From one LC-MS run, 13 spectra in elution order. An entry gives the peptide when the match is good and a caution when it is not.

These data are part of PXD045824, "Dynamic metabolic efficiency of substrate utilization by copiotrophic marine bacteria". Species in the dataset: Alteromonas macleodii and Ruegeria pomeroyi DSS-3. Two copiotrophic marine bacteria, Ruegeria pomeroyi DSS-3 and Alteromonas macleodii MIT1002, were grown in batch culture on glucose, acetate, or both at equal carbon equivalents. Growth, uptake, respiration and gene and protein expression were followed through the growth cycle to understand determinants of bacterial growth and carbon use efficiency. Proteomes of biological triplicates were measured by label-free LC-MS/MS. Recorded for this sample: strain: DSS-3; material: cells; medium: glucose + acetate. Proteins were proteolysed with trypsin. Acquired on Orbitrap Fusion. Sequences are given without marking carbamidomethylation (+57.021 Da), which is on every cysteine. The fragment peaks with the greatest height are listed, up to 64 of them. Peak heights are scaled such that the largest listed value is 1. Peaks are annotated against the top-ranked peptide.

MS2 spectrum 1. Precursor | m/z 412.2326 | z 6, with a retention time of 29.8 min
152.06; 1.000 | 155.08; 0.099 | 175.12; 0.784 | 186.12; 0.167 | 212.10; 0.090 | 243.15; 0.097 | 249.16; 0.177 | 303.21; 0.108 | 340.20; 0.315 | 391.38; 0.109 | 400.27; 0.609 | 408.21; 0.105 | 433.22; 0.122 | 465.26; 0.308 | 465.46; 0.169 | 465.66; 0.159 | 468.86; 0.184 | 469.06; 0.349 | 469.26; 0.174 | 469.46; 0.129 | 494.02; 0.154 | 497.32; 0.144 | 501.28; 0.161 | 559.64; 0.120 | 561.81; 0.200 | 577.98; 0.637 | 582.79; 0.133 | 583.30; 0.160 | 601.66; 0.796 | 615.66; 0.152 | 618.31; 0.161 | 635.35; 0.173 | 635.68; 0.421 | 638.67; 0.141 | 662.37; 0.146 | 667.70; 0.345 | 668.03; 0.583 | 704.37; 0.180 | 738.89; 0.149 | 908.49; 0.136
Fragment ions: 175.12 y1, 303.21 y2, 400.27 y3, 497.32 y4, 249.16 y4++, 908.49 y9, 577.98 y18+++, 601.66 y19+++, 635.35 y20+++, 667.70 y21+++, 340.20 b4, 155.08 internal-PG, 186.12 internal-GK, 212.10 internal-PGG, 243.15 internal-GGK, 668.03 y21+++ iso1
ID: KPGGKPTAGASRPAAGRPGGEAPPKR 0.80; or PGGKPTAGASRPAAGRPGGEAPPKRK 0.10

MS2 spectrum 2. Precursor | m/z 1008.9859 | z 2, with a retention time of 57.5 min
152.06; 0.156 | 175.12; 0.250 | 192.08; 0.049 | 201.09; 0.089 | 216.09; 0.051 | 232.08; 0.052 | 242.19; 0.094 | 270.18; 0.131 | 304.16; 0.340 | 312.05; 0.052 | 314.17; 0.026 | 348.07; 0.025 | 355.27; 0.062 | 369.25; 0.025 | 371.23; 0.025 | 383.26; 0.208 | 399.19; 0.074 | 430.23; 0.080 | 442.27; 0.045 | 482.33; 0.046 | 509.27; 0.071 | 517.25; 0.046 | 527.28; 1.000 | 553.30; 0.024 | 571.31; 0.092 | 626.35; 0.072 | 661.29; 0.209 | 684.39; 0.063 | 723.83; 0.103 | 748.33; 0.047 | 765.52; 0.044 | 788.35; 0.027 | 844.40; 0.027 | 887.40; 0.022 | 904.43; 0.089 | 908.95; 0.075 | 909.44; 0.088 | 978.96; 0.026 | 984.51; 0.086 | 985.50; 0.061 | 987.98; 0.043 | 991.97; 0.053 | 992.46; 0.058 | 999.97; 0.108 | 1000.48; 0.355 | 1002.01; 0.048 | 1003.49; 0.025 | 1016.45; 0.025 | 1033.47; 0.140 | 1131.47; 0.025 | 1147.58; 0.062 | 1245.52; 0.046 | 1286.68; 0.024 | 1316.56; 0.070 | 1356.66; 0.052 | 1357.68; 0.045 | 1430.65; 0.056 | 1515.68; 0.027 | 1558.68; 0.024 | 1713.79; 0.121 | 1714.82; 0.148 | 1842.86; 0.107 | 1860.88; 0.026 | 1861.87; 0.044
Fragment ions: 175.12 y1, 304.16 y2, 661.29 y5, 904.43 y7, 1033.47 y8, 517.25 y8++, 723.83 y12++, 788.35 y13++, 908.95 y15++, 201.09 b2, 314.17 b3, 442.27 b4, 571.31 b5, 684.39 b6, 984.51 b9, 1356.66 b12, 1713.79 b15, 1842.86 b16, 887.40 y7-NH3, 1016.45 y8-NH3, 1131.47 y9-NH3, 1245.52 y10-NH3, 1316.56 y11-NH3, 1558.68 y13-NH3, 553.30 b5-H2O, 999.97 p-H2O++, 1000.48 p-NH3++, 242.19 internal-LK, 371.23 internal-ELK
ID: AELKEIANDESRPMEER 0.99
Mods: none

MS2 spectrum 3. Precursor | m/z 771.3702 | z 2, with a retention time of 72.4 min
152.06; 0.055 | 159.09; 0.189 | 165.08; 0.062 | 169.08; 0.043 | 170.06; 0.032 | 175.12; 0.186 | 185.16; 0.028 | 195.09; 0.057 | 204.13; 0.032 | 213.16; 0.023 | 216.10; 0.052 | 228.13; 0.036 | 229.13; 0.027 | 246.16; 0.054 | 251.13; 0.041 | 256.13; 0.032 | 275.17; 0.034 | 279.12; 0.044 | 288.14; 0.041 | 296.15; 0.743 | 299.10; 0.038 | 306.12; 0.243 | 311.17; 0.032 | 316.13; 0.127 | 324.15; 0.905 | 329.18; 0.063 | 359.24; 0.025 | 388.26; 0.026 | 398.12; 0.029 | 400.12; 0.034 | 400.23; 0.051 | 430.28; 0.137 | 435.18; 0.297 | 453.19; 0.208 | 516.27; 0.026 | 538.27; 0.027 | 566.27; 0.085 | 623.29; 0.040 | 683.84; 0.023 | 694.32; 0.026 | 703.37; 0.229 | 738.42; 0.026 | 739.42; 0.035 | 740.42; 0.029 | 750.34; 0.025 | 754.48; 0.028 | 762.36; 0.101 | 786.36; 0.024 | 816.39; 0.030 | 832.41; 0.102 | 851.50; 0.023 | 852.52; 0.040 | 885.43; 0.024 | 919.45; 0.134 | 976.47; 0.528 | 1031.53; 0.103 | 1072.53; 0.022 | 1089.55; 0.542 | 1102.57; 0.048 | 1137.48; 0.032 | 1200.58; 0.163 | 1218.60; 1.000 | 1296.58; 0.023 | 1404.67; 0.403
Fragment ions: 175.12 y1, 246.16 y2, 359.24 y3, 430.28 y4, 703.37 y7, 832.41 y8, 919.45 y9, 976.47 y10, 1089.55 y11, 1218.60 y12, 1404.67 y13, 324.15 b2, 453.19 b3, 566.27 b4, 623.29 b5, 1296.58 b12, 229.13 y2-NH3, 1072.53 y11-NH3, 1200.58 y12-H2O, 694.32 y13-NH3++, 435.18 b3-H2O, 296.15 a2, 538.27 a4, 762.36 p-H2O++, 288.14 internal-WE-CO, 316.13 internal-WE, 159.09 immonium W
ID: HWELGSEGSEALAR 0.99
Mods: none

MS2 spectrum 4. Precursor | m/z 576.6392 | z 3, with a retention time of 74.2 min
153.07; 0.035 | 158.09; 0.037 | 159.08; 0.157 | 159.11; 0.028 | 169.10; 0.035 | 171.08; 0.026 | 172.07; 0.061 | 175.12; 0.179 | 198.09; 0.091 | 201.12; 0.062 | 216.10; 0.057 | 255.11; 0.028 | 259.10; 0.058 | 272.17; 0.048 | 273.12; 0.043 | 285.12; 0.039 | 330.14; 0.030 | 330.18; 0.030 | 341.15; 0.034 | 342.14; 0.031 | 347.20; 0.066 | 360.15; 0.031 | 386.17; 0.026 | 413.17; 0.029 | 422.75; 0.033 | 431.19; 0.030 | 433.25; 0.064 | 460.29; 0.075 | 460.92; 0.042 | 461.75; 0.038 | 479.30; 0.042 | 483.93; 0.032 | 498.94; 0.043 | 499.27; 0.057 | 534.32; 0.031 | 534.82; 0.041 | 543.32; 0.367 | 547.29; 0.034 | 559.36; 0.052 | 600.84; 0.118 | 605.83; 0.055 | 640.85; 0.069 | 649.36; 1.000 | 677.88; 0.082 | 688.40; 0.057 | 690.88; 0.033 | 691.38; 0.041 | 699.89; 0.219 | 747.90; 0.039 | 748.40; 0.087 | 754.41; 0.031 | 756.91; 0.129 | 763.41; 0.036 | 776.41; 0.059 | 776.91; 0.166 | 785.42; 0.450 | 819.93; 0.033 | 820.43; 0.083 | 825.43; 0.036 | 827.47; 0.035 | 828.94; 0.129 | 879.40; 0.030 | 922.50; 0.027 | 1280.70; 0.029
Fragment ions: 175.12 y1, 347.20 y3, 460.29 y4, 559.36 y5, 688.40 y6, 422.75 y7++, 479.30 y8++, 543.32 y9++, 600.84 y10++, 649.36 y11++, 699.89 y12++, 756.91 y13++, 785.42 y14++, 828.94 y15++, 159.08 b2, 216.10 b3, 330.14 b4, 431.19 b5, 158.09 y1-NH3, 330.18 y3-NH3, 827.47 y7-NH3, 534.32 y9-H2O++, 534.82 y9-NH3++, 1280.70 y11-NH3, 640.85 y11-NH3++, 690.88 y12-H2O++, 691.38 y12-NH3++, 747.90 y13-H2O++, 748.40 y13-NH3++, 776.41 y14-H2O++, 776.91 y14-NH3++, 819.93 y15-H2O++, 820.43 y15-NH3++, 198.09 b3-H2O, 413.17 b5-H2O, 172.07 internal-GN, 255.11 internal-GNT-H2O, 259.10 internal-SGN, 273.12 internal-GNT, 341.15 internal-PDQ, 360.15 internal-SGNT
ID: ASGNTPDQLREVITAR 0.99
Mods: none

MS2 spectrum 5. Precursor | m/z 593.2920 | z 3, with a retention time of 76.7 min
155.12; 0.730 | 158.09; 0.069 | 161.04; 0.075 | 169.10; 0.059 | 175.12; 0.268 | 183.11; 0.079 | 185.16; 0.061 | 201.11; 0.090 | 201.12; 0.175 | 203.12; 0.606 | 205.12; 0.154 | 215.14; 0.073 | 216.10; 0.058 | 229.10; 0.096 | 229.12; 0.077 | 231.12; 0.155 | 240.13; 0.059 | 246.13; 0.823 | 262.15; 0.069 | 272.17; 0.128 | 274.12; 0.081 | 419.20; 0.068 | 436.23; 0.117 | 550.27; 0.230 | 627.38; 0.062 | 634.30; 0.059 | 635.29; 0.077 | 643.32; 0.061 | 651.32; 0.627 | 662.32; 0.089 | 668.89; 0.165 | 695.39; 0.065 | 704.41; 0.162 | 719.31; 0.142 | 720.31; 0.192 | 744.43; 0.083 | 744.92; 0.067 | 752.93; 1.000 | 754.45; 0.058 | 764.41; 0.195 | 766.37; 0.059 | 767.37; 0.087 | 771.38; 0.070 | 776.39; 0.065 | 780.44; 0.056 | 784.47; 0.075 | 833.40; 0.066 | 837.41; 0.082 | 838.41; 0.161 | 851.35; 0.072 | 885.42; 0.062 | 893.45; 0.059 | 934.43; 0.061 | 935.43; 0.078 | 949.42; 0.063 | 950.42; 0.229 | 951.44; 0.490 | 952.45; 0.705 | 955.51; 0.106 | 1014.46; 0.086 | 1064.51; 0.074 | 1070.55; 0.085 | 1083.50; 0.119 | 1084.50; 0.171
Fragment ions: 175.12 y1, 436.23 y3, 550.27 y4, 651.32 y5, 764.41 y6, 893.45 y7, 1064.51 y9, 643.32 b6, 771.38 b8, 885.42 b9, 1014.46 b10, 158.09 y1-NH3, 419.20 y3-NH3, 634.30 y5-NH3
ID: AAEKGWAGNELTNFNR 0.99
Mods: none

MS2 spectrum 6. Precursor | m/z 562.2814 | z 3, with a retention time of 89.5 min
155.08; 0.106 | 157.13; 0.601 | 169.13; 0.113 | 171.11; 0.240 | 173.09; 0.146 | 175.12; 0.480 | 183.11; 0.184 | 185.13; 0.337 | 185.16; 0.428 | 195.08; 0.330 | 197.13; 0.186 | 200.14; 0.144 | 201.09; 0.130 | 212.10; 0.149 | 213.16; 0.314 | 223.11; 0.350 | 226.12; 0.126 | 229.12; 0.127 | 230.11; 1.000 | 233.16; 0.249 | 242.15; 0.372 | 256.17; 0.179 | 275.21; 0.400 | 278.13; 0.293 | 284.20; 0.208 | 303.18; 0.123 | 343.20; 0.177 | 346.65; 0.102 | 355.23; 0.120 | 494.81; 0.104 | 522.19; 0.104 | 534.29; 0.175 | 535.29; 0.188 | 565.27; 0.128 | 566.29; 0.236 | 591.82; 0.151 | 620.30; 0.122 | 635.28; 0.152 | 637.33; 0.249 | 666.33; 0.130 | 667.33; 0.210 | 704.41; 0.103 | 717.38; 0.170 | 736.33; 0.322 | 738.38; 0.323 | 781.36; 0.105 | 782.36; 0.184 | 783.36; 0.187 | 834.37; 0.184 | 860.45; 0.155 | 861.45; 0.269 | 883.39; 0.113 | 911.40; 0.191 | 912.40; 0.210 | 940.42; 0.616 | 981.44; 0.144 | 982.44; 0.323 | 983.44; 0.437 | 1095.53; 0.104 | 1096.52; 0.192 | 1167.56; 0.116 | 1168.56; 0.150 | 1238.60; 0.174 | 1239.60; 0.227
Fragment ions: 175.12 y1, 566.29 y4, 637.33 y5, 738.38 y6, 346.65 b7++, 834.37 b9, 620.30 y5-NH3, 278.13 b3-H2O
ID: TGHSPDPAALTAYLDR 0.90
Mods: none

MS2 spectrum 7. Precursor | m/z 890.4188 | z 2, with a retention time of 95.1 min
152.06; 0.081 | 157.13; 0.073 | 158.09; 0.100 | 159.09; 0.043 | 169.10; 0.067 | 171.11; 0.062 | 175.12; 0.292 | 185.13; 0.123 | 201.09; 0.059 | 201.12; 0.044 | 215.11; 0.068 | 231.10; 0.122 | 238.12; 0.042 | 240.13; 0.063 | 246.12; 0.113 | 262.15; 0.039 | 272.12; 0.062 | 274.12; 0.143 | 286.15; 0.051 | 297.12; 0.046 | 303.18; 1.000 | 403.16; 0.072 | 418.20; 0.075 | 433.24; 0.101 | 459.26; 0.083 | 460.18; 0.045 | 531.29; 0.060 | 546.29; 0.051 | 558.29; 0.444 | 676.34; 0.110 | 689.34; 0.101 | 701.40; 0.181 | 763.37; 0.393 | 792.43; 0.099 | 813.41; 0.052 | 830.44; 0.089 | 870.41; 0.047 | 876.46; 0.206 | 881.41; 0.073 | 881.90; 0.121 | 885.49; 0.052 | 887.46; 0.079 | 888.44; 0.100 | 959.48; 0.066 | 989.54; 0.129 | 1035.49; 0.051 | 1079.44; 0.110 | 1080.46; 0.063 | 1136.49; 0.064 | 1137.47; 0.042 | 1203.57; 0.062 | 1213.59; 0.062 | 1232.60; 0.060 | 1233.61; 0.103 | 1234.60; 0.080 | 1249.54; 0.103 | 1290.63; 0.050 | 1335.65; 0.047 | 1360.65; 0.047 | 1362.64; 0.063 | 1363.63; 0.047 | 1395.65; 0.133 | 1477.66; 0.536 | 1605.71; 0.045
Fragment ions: 175.12 y1, 303.18 y3, 418.20 y4, 531.29 y5, 701.40 y7, 830.44 y8, 959.48 y9, 558.29 y10++, 689.34 y12++, 274.12 b2, 403.16 b3, 1079.44 b8, 1249.54 b10, 1362.64 b11, 1477.66 b12, 1605.71 b14, 158.09 y1-NH3, 215.11 y2-NH3, 286.15 y3-NH3, 813.41 y8-NH3, 1213.59 y11-NH3, 1360.65 y12-NH3, 246.12 a2, 881.41 p-H2O++, 881.90 p-NH3++, 171.11 internal-GI, 159.09 immonium W
ID: SWEFDREEGILDAGR 0.99
Mods: none

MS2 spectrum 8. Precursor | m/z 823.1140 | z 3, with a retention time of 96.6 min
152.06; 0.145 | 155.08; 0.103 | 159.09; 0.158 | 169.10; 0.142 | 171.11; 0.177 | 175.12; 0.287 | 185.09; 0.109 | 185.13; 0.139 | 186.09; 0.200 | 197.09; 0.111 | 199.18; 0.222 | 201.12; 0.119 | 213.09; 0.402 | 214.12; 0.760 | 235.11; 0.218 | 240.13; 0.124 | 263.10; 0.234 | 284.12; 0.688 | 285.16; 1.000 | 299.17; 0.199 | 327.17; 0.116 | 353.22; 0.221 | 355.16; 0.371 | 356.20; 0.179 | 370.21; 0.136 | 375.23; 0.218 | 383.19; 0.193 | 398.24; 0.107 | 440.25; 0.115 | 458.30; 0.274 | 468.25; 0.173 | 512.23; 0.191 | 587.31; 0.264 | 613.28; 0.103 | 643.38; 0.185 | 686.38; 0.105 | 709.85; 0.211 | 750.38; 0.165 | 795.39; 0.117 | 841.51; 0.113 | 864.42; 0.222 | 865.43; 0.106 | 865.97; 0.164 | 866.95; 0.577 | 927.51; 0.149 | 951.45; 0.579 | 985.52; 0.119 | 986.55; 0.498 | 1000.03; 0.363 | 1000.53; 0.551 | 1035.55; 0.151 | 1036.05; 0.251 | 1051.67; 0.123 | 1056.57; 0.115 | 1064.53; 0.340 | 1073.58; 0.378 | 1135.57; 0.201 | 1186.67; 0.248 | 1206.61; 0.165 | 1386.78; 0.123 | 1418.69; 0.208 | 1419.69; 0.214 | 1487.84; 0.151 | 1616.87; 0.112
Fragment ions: 986.55 y9, 1073.58 y10, 1186.67 y11, 1386.78 y13, 1487.84 y14, 1616.87 y15, 1000.03 y19++, 1035.55 y20++, 214.12 b2, 285.16 b3, 398.24 b4, 197.09 b2-NH3, 1064.53 b11-NH3, 284.12 internal-PGE, 299.17 internal-NAI, 353.22 internal-AIAP, 355.16 internal-APGE, 370.21 internal-NAIA, 383.19 internal-PGEV, 512.23 internal-PGEVE, 613.28 internal-PGEVET, 1000.53 y19++ iso1, 1036.05 y20++ iso1
ID: VNAIAPGEVETSILSPGTDKIVEK 0.90
Mods: none
Probably mixed in: LLPDAALSNYPDLSR (2+, m/z 822.93): 175.12 y1, 375.23 y3, 587.31 y5, 750.38 y6, 864.42 y7, 951.45 y8, 1135.57 y10, 1206.61 y11, 1418.69 y13

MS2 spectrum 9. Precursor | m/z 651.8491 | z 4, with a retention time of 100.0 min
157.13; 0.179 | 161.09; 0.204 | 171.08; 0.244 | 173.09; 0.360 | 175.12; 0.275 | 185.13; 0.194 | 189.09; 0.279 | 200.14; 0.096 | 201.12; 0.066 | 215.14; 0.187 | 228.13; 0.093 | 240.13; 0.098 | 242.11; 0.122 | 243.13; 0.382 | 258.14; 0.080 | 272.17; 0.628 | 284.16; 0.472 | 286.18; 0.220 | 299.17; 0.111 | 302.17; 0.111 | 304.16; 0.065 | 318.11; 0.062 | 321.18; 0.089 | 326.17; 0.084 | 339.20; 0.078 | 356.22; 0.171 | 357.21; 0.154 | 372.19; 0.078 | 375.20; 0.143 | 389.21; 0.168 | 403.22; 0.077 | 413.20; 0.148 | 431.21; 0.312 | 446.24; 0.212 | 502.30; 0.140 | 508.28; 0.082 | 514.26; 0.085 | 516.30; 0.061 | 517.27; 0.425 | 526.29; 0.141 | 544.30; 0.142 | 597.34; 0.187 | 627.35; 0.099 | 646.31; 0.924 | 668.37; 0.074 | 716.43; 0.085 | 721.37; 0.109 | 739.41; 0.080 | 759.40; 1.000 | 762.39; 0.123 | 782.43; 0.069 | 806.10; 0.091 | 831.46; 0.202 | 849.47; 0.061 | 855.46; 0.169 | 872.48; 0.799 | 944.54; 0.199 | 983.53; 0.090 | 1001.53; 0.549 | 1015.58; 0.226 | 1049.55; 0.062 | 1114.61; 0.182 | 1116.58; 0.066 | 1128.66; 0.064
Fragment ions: 321.18 y3, 161.09 y3++, 721.37 y7, 849.47 y8, 1049.55 y10, 782.43 y23+++, 806.10 y24+++, 189.09 b2, 508.28 b10++, 831.46 y8-H2O, 171.08 b2-H2O, 242.11 b3-H2O
ID: STAALNEKLSGVALEAAEKSAEISSK 0.90
Mods: none
Probably mixed in: TAIALDTILNQK (2+, m/z 650.88): 173.09 b2, 286.18 b3, 357.21 b4, 389.21 y3, 502.30 y4, 716.43 y6, 944.54 y8, 1015.58 y9, 1128.66 y10

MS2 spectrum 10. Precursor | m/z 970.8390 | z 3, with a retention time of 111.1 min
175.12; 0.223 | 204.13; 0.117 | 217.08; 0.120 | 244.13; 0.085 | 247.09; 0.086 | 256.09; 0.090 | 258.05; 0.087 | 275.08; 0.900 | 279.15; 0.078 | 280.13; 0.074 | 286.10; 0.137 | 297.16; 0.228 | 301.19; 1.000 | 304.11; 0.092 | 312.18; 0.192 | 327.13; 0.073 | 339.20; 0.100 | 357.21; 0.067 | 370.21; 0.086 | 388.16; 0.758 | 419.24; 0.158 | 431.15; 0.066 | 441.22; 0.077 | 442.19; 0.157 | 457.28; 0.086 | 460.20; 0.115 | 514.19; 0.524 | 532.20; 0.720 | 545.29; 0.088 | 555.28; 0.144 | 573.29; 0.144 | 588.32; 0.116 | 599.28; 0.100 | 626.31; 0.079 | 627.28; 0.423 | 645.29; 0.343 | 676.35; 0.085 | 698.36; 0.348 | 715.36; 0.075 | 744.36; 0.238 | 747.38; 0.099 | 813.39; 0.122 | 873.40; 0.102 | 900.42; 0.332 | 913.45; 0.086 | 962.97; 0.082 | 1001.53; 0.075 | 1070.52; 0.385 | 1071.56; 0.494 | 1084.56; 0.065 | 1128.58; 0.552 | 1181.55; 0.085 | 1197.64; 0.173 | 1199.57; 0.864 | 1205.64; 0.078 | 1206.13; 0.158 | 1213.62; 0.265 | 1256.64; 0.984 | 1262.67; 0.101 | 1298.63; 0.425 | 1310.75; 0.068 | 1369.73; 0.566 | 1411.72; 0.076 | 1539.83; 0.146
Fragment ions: 204.13 y2, 301.19 y3, 457.28 y5, 588.32 y6, 1001.53 y10, 1205.64 y24++, 275.08 b2, 388.16 b3, 1213.62 b12, 258.05 b2-NH3, 247.09 a2, 327.13 internal-PDN, 626.31 internal-PDNSLV, 1206.13 y24++ iso1
ID: NCLIGAGALITENKEIPDNSLVMGVPGK 0.90
Mods: only the fixed ones

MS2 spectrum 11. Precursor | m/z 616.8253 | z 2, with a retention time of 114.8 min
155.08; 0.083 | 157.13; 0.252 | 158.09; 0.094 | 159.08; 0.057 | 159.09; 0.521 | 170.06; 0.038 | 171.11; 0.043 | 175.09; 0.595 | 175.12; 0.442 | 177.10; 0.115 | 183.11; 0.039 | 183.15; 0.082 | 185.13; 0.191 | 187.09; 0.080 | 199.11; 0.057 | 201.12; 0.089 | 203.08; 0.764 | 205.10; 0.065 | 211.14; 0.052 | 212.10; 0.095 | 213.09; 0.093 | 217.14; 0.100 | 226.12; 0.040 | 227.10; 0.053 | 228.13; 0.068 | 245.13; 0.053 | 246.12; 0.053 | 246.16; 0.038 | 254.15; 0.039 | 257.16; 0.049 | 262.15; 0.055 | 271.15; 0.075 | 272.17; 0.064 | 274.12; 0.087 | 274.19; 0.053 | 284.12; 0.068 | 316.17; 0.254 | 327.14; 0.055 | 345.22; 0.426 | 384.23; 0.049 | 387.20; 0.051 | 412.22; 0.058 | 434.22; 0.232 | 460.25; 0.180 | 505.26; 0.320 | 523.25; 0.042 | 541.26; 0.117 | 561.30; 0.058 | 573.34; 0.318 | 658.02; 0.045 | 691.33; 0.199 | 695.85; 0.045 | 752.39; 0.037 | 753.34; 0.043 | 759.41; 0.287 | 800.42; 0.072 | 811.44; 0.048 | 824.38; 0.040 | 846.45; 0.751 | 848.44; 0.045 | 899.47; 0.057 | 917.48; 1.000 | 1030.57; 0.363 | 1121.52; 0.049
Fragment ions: 175.12 y1, 274.19 y2, 345.22 y3, 460.25 y4, 573.34 y5, 759.41 y6, 846.45 y7, 917.48 y8, 1030.57 y9, 203.08 b2, 316.17 b3, 387.20 b4, 158.09 y1-NH3, 257.16 y2-NH3, 899.47 y8-H2O, 175.09 a2, 157.13 internal-IA-CO, 159.08 internal-AS, 171.11 internal-AV, 185.13 internal-IA, 217.14 internal-MI-CO, 245.13 internal-MI, 246.12 internal-SW-CO, 274.12 internal-SW, 159.09 immonium W
ID: AMIASWLDAVR 0.99
Mods: none

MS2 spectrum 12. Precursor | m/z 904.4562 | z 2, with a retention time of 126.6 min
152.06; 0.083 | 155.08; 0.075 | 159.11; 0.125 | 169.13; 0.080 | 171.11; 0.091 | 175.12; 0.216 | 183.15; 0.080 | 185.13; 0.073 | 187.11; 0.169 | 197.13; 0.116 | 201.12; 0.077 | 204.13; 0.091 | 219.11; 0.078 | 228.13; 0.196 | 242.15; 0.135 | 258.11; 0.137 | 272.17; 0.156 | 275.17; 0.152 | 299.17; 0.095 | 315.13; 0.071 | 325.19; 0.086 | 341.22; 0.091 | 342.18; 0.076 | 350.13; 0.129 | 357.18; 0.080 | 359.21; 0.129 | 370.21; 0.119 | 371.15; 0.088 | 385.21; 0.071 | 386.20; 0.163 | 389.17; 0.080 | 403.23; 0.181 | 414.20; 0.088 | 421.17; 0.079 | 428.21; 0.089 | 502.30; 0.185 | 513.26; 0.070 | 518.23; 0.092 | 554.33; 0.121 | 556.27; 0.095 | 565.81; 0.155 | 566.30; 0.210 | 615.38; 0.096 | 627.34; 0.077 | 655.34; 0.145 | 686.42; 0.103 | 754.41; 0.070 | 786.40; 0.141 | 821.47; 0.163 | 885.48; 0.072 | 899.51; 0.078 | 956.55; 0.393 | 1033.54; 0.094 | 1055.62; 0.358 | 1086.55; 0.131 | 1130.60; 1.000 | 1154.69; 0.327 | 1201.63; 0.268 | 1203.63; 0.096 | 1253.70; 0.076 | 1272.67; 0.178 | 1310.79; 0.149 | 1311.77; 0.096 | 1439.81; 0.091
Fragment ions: 175.12 y1, 821.47 y6, 1033.54 y8, 1130.60 y9, 565.81 y9++, 1201.63 y10, 1272.67 y11, 187.11 b2, 389.17 b4, 371.15 b4-H2O, 518.23 b5-H2O, 159.11 a2, 350.13 internal-SDF, 421.17 internal-SDFA
ID: SVSDFAAPPDTVWLFR 0.99
Mods: none
Probably mixed in: AAVQEGVVVGGGVALVQAGK (2+, m/z 905.01): 204.13 y2, 242.15 b3, 275.17 y3, 370.21 b4, 403.23 y4, 502.30 y5, 556.27 b6, 615.38 y6, 655.34 b7, 686.42 y7, 754.41 b8, 956.55 y11, 1055.62 y12, 1154.69 y13, 1439.81 y16

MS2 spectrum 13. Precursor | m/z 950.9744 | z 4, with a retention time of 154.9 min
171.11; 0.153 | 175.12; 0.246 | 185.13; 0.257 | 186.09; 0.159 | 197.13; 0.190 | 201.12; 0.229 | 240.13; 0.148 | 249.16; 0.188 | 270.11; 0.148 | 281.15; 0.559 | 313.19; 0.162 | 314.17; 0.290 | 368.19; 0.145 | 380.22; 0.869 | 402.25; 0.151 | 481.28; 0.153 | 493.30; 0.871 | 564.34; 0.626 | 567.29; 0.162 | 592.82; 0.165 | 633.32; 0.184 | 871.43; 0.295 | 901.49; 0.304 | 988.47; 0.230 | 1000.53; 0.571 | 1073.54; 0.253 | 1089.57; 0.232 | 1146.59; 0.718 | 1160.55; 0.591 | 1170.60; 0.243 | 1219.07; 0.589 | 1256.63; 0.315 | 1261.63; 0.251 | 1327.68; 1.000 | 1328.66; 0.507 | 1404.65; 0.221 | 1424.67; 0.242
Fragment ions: 175.12 y1, 1256.63 y12, 1327.68 y13, 633.32 b6, 1000.53 b11, 249.16 a2
ID: YLGDLAPAAAGLAGQLSSSAMDTAAAVASETAHLAAETAR 0.60